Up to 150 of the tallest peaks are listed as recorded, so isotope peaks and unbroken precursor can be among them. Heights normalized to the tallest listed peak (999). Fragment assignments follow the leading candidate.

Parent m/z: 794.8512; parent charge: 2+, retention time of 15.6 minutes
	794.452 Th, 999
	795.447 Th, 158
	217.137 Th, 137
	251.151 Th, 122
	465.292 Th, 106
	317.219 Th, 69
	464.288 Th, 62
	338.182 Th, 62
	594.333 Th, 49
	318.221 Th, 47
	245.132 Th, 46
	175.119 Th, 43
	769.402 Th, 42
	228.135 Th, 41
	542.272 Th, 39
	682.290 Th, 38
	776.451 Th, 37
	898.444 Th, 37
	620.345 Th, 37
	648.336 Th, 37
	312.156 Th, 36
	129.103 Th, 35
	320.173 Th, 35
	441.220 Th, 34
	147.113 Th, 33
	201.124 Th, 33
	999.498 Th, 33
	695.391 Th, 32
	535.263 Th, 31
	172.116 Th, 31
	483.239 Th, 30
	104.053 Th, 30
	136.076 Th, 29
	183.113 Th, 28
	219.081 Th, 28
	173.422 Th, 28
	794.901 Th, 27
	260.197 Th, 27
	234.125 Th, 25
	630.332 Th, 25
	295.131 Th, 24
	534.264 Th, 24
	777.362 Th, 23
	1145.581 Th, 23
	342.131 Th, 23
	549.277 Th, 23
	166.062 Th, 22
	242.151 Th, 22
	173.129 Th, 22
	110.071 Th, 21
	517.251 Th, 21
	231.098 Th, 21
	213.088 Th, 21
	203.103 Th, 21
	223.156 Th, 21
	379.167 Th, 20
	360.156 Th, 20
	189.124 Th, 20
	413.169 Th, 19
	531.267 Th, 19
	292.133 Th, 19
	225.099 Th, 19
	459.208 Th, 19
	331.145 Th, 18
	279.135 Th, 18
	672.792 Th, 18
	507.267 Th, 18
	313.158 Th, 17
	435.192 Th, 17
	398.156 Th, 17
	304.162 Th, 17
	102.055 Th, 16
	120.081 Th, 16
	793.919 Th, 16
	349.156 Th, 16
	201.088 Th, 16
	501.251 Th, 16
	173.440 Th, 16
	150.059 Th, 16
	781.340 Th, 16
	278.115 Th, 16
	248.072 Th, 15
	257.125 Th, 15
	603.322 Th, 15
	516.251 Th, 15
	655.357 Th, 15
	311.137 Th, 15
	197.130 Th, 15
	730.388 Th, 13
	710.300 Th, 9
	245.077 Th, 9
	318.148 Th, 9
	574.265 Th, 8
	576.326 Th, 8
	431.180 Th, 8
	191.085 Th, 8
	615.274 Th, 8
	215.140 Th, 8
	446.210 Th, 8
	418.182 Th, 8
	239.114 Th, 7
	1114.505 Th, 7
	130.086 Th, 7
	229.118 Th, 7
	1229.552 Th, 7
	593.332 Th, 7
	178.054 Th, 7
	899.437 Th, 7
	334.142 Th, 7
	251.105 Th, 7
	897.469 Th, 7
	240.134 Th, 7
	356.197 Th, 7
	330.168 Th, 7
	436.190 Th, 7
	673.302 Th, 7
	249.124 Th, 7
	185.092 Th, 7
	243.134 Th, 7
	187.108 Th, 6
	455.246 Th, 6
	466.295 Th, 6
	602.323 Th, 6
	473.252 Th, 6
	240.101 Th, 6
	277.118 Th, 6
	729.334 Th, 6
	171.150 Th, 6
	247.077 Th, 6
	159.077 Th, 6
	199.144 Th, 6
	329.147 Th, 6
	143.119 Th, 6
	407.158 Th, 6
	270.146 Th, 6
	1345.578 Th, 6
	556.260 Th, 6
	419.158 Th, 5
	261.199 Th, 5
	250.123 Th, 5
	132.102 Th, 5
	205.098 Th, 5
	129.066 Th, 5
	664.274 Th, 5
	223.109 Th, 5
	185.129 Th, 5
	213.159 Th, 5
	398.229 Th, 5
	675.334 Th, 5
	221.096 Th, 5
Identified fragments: y1 +R (175.119); y2 +E (304.162); y3 +H (441.220); y4 +T (542.272); y5 +L (655.357); y6 +N (769.402); y7 +E (898.444); y8 +T (999.498); y9 +D (1114.505); y10 +D (1229.552); y10^2 (615.274); y11^2 +D (672.792); y12^2 +L (729.334); b2 +ML (245.132); b3 +D (360.156); y11-NH3^2 (664.274); a2 (217.137); imm E (102.055); imm M (104.053); imm H (110.071)
Best hit: MLDDDTENLTHER
Estimated confidence: very high, 99%
Alternative assignments: n/a
Monoisotopic mass: 1587.6835 Da
Error: +2.7 ppm
Intensity explained: 14%
Cleavages seen: 12 of 12
Protein's organism: Arabidopsis thaliana

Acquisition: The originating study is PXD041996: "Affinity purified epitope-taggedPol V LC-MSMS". The sample was sourced from Arabidopsis thaliana. RNA polymerase V was affinity purified from an Arabidopsis thaliana T87 cell line stably expressing FLAG-tagged NRPE1 and analysed by LC-MS/MS to confirm its subunit composition, supporting a cryo-EM structure of the Pol V elongation complex bound to KTF1. A single run was acquired. Sample conditions: strain: T87 cell line; material: cultured cells; genotype: stably expressing 3xFLAG-10xHis-NRPE1 and GFP; extract: anti-FLAG affinity purified Pol V complex; medium: JPL3 medium. Digestion enzyme: trypsin. MS instrument: Q Exactive | fragmentation: HCD.